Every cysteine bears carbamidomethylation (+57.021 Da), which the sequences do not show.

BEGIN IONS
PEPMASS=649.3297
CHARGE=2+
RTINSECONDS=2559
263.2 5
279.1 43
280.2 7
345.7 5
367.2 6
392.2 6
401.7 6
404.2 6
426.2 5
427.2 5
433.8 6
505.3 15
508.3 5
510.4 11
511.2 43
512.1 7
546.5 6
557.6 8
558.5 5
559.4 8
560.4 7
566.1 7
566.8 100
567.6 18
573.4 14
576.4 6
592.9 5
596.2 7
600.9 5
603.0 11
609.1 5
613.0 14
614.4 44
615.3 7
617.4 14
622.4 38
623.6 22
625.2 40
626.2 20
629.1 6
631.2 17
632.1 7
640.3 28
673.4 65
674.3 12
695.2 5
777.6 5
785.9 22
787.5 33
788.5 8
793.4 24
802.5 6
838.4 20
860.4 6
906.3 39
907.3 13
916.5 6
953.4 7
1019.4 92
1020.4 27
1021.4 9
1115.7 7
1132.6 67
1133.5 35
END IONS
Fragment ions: y2 +LF (279.1), y3 +L (392.2), y4 +L (505.3), y5 +A (576.4), y6 +P (673.4), y7 +N (787.5), y8 +E (916.5), b4 (511.2), b5 +N (625.2), b7 +PA (793.4), b8 +L (906.3), b9 +L (1019.4), b10 +L (1132.6), b10-NH3 (1115.7), precursor-H2O++ (640.3), b4 isotope (512.1), b5 isotope (626.2), y6 isotope (674.3), y7 isotope (788.5), b8 isotope (907.3), b9 isotope (1020.4), b10 isotope (1133.5)
Rank 1: SYMENPALLLF (99%)
Chemical formula: C61H92N12O17S
Calculated mass: 1296.6424 Da
Explained intensity: 55%
Cleavages seen: 8 of 10
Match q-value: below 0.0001
Residues whose order the peaks leave open: S1-M3

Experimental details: Sample organism: Eubacterium limosum. The sample: strain: ATCC 8486; genome: CP019962.1; material: cells; treatment: gamma-butyrobetaine as growth substrate; dose: 50 mM; medium: defined anaerobic low salt medium. Proteolysis was carried out with trypsin. Run on Orbitrap Fusion. The fragment scans are low resolution (about ±0.5 m/z).